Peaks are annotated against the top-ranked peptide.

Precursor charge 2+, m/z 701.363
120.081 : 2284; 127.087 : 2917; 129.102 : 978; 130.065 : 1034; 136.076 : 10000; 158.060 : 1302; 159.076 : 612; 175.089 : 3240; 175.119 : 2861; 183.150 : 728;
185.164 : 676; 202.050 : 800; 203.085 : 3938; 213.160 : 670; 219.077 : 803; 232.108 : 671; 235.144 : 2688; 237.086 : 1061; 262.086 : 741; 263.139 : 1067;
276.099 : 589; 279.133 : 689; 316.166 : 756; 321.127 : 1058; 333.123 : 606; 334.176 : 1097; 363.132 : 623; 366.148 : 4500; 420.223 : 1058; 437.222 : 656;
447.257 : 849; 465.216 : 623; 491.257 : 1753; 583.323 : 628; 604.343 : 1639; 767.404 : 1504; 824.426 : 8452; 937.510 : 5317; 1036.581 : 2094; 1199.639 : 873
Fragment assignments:
* 136.076 = immonium Y
* 159.076 = internal-AS
* 175.089 = a2
* 175.119 = y1
* 185.164 = internal-VL-CO
* 203.085 = b2
* 213.160 = internal-VL
* 235.144 = internal-YV-CO
* 263.139 = internal-YV
* 334.176 = internal-LGY
* 366.148 = b3
* 420.223 = y4
* 437.222 = a4
* 447.257 = internal-LGYL
* 465.216 = b4
* 491.257 = y5
* 604.343 = y6
* 767.404 = y7
* 824.426 = y8
* 937.510 = y9
* 1036.581 = y10
* 1199.639 = y11
Peptide: AMYVLGYLASTGR
Confidence in the match: confident, 99%
Competing matches: none in contention
Modified residues: none
Chemical formula: C63H100N16O18S
Calculated mass: 1400.7122 Da
Intensity explained: 75%
Cleavages seen: 9 of 12
Taxon: Salpingoeca rosetta
Neutral mass: 1400.711 Da

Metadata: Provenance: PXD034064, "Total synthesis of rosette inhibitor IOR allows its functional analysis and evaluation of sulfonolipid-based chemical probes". The digest was prepared with trypsin.